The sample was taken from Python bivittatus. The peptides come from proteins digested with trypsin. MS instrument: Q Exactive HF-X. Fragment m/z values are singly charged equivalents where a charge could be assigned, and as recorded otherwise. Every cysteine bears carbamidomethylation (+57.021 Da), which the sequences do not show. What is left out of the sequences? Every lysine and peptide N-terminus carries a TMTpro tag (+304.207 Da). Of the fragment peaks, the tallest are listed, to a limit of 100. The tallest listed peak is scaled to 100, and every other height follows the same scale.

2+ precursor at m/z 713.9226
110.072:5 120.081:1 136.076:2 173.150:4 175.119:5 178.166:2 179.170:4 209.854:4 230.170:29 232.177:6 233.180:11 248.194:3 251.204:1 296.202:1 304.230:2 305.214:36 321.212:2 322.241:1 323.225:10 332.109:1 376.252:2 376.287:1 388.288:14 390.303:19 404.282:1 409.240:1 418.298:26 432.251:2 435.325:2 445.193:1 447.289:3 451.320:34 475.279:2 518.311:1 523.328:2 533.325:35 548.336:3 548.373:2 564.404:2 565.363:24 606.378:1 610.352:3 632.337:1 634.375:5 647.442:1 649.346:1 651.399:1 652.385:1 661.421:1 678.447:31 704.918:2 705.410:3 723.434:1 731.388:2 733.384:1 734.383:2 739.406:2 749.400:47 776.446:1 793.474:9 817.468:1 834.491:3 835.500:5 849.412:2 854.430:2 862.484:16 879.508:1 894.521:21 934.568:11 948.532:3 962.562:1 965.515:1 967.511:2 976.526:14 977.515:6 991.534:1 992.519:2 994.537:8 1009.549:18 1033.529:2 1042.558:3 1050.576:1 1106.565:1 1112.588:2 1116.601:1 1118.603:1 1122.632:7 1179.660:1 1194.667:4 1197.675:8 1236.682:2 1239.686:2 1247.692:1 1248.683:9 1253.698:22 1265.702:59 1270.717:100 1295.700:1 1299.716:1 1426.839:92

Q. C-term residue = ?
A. It is lysine (K).

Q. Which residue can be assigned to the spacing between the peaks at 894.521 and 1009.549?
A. The peaks are 115.028 apart, matching aspartate (D) with residue mass 115.027.

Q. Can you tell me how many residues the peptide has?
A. A total of 7 residues.

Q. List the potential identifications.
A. IDTDLNK
Reliability: 0.99
Alternatives: none

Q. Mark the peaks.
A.
305.214	cleaved tag
332.109	internal DTD
390.303	a1
418.298	b1
445.193	internal DTDL
451.320	y1
533.325	b2
548.336	y2-NH3
565.363	y2
606.378	a3
634.375	b3
661.421	y3-NH3
678.447	y3
704.918	parent-H2O^2+
705.410	parent-NH3^2+
731.388	b4-H2O
749.400	b4
776.446	y4-NH3
793.474	y4
834.491	a5
862.484	b5
894.521	y5
948.532	a6
976.526	b6
977.515	b6 M+1
991.534	y6-H2O
992.519	y6-NH3
1009.549	y6
1426.839	parent